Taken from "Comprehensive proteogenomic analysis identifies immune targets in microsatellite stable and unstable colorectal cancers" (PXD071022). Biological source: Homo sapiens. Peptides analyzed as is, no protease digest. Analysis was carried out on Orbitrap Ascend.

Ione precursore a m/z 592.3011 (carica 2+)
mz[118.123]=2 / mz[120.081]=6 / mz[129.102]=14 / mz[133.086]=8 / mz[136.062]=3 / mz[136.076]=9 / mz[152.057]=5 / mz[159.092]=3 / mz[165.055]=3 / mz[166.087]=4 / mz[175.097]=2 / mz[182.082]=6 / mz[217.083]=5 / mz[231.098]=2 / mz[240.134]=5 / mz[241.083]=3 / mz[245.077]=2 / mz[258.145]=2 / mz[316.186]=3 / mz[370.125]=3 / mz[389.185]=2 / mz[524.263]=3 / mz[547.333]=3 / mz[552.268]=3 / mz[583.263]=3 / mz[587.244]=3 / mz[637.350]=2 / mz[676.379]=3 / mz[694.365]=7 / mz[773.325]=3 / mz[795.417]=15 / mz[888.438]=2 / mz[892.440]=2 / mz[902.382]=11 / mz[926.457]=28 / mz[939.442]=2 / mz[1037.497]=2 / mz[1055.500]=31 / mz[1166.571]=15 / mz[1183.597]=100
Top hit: KEMTGIWRY - 0.99
Mods: none
Elemental formula: C54H82N14O14S
Monoisotopic mass: 1182.5856 Da
Error: +1.8 ppm
Cleavages seen: 7 of 8
From protein: Chloride intracellular channel protein 4 (CLIC4, Q9Y696)
Residues: 212-220
Organism: Homo sapiens
Labelled peaks: 136.076 [immonium Y]; 159.092 [immonium W]; 182.082 [y1]; 240.134 [b2-H2O]; 258.145 [b2]; 389.185 [b3]; 524.263 [y3]; 637.350 [y4]; 694.365 [y5]; 795.417 [y6]; 926.457 [y7]; 1037.497 [y8-H2O]; 1055.500 [y8]; 1183.597 [p]